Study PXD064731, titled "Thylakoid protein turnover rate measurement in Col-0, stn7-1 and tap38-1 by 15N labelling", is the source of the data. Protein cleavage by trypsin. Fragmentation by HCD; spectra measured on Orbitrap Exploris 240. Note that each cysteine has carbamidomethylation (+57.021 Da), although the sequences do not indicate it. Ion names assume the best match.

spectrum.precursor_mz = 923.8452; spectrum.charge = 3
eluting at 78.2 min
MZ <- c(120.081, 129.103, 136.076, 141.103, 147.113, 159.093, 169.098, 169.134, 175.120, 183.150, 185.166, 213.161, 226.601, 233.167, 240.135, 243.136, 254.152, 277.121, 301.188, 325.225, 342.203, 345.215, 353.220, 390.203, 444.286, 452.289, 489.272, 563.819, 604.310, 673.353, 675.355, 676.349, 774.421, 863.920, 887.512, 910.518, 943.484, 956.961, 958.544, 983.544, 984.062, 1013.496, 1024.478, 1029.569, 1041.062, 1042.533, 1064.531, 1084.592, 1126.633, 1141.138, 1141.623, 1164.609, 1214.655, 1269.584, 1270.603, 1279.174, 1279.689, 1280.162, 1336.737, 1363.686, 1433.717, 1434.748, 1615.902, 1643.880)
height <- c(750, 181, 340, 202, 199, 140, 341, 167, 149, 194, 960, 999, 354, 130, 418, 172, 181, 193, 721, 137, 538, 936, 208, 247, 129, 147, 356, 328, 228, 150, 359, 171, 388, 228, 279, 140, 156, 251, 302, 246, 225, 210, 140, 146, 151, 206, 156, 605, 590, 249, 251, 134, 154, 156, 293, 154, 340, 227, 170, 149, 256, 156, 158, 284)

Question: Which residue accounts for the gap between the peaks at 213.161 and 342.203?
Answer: The gap equals 129.042 and corresponds to glutamate (E), which has a residue mass of 129.043.

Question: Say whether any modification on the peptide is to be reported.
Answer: No, none to report.

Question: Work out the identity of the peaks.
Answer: 147.113 (y1 +K); 345.215 (y3 +PT); 444.286 (y4 +V); 604.310 (y5 +C); 675.355 (y6 +A); 774.421 (y7 +V); 887.512 (y8 +I); 958.544 (y9 +A); 1029.569 (y10 +A); 1126.633 (y11 +P); 563.819 (y11++); 983.544 (y19++); 1041.062 (y20++ +D); 1084.592 (y21++ +S); 1141.138 (y22++ +I); 1214.655 (y23++ +F); 1279.174 (y24++ +E); 213.161 (b2 +VL); 342.203 (b3 +E); 489.272 (b4 +F); 1164.609 (b10); 1433.717 (b13 +PTA); 1643.880 (b15 +PL); 129.103 (y1-H2O); 673.353 (b12-NH3++); 185.166 (a2); 141.103 (internal-AP-CO); 169.098 (internal-AP); 240.135 (internal-PAA); 243.136 (internal-LE); 277.121 (internal-EF); 353.220 (internal-LPAA); 390.203 (internal-LEF); 452.289 (internal-PAAIV); 120.081 (imm. F)

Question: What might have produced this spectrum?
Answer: VLEFISDFGRPTAPLPAAIVACVPTK
Probability: 0.99

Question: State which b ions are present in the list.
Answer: b2, b3, b4, b10, b13 and b15.

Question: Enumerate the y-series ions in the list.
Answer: y1, y3, y4, y5, y6, y7, y8, y9, y10, y11, y19, y20, y21, y22, y23 and y24.